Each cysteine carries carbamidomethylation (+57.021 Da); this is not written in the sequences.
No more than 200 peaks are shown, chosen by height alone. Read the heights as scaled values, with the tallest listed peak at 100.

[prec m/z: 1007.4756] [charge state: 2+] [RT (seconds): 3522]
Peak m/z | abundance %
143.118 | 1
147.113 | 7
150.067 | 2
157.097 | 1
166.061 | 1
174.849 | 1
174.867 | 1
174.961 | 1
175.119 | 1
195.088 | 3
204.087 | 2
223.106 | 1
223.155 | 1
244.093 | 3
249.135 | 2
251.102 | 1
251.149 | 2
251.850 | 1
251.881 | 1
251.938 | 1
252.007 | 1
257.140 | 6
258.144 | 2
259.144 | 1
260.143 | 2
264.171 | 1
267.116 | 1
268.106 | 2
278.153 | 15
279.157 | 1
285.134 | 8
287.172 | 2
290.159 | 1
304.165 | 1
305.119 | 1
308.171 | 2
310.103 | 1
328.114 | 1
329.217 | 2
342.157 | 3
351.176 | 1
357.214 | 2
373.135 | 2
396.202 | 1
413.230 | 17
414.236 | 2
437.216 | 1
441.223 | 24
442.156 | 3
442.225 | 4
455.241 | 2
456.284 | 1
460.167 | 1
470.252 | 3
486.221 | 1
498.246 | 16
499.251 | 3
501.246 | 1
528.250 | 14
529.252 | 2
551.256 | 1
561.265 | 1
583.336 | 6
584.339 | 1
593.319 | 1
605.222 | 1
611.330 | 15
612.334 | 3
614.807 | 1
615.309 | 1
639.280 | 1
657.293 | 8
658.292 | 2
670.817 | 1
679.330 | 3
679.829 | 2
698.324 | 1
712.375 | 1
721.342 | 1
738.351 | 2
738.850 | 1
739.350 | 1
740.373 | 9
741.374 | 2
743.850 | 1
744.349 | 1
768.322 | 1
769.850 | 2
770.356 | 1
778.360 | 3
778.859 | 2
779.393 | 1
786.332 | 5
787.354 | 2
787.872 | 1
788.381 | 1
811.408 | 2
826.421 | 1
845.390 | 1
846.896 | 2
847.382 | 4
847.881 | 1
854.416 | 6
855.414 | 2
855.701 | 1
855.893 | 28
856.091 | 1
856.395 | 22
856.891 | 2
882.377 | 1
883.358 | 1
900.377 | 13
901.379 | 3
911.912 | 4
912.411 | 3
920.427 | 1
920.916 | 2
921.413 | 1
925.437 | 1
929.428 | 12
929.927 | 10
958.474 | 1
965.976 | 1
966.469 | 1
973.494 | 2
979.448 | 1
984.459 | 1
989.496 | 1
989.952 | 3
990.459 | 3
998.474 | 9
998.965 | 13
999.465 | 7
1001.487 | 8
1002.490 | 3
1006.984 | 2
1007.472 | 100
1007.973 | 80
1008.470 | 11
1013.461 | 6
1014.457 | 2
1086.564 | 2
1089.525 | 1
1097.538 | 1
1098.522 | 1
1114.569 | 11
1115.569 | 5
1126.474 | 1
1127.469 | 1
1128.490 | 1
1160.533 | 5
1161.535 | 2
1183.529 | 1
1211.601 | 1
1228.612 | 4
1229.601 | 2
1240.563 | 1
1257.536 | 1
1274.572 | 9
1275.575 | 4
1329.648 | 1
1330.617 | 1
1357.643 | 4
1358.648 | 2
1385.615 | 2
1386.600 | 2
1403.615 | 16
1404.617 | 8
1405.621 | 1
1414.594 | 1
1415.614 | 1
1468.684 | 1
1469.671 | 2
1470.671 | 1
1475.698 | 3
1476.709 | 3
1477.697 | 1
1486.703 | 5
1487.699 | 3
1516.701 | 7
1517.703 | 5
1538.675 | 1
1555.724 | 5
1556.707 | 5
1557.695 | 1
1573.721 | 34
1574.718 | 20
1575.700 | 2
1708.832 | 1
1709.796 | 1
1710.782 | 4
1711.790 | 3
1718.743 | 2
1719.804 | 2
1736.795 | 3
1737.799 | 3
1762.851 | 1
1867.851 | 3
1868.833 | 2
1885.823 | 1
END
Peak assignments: 147.11 y(1), 157.10 b(2), 195.09 int. HG, 223.11 int. SY-CO, 244.09 int. EN, 251.10 int. SY, 257.14 int. FH-CO, 258.14 int. FH-CO iso1, 260.14 y(2)-H2O, 278.15 y(2), 279.16 y(2) iso1, 285.13 int. FH, 304.17 b(3), 308.17 int. HGI, 342.16 int. FHG, 373.14 int. NEE, 413.23 a(4), 414.24 a(4) iso1, 437.22 int. HGIE, 441.22 b(4), 442.23 b(4) iso1, 455.24 int. FHGI, 460.17 int. NEES, 470.25 a(5), 486.22 int. INEE, 498.25 b(5), 499.25 b(5) iso1, 501.25 b(9)²⁺, 528.25 y(4), 529.25 y(4) iso1, 583.34 a(6), 584.34 a(6) iso1, 593.32 b(6)-H2O, 611.33 b(6), 612.33 b(6) iso1, 614.81 b(11)²⁺, 615.31 b(11)²⁺ iso1, 639.28 y(5)-H2O, 657.29 y(5), 658.29 y(5) iso1, 670.82 b(12)-NH3²⁺, 679.33 b(12)²⁺, 679.83 b(12)²⁺ iso1, 712.38 a(7), 740.37 b(7), 741.37 b(7) iso1, 743.85 b(13)²⁺, 744.35 b(13)²⁺ iso1, 768.32 y(6)-H2O, 778.36 b(14)-H2O²⁺, 778.86 b(14)-H2O²⁺ iso1, 786.33 y(6), 826.42 a(8), 846.90 y(14)-H2O²⁺, 847.38 y(14)-NH3²⁺, 847.88 y(14)-NH3²⁺ iso1, 854.42 b(8), 855.41 b(8) iso1, 855.89 y(14)²⁺, 856.40 y(14)²⁺ iso1, 856.89 y(14)²⁺ iso2, 883.36 y(7)-NH3, 900.38 y(7), 901.38 y(7) iso1, 920.43 y(15)-H2O²⁺, 920.92 y(15)-NH3²⁺, 921.41 y(15)-NH3²⁺ iso1, 929.43 y(15)²⁺, 929.93 y(15)²⁺ iso1, 973.49 a(9), 984.46 b(9)-NH3, 998.47 precursor-H2O²⁺, 998.97 precursor-NH3²⁺, 999.47 precursor-NH3²⁺ iso1, 1001.49 b(9), 1002.49 b(9) iso1, 1007.47 precursor²⁺, 1007.97 precursor²⁺ iso1, 1008.47 precursor²⁺ iso2, 1013.46 y(8), 1014.46 y(8) iso1, 1097.54 b(10)-NH3, 1114.57 b(10), 1115.57 b(10) iso1, 1160.53 y(9), 1161.54 y(9) iso1, 1228.61 b(11), 1257.54 y(10)-NH3, 1274.57 y(10), 1275.58 y(10) iso1, 1357.64 b(12), 1358.65 b(12) iso1, 1385.62 y(11)-H2O, 1386.60 y(11)-NH3, 1403.62 y(11), 1404.62 y(11) iso1, 1405.62 y(11) iso2, 1468.68 b(13)-H2O, 1469.67 b(13)-NH3, 1470.67 b(13)-NH3 iso1, 1486.70 b(13), 1487.70 b(13) iso1, 1516.70 y(12), 1517.70 y(12) iso1, 1555.72 b(14)-H2O, 1556.71 b(14)-NH3, 1573.72 b(14), 1574.72 b(14) iso1, 1710.78 y(14), 1711.79 y(14) iso1, 1736.80 b(15), 1737.80 b(15) iso1
Peptide: GVFHGIENFINEESYMK - 0.99
Molecular formula: C91H132N22O28S | Precursor mass error: +3.2 ppm | Share of listed intensity explained: 87% | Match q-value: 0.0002 | Taxon: Psylliodes chrysocephalus | Order not shown by the fragments: G1-V2

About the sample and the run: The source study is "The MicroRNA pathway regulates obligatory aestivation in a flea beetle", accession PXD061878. Sampled organism(s): Psylliodes chrysocephalus. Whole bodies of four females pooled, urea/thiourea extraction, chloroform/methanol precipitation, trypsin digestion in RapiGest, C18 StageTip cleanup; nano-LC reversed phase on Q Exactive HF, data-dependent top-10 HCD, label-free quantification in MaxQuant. Recorded for this sample: material: whole body, adult females (pool of 4). Enzyme used for proteolysis: trypsin. Fragmented by HCD.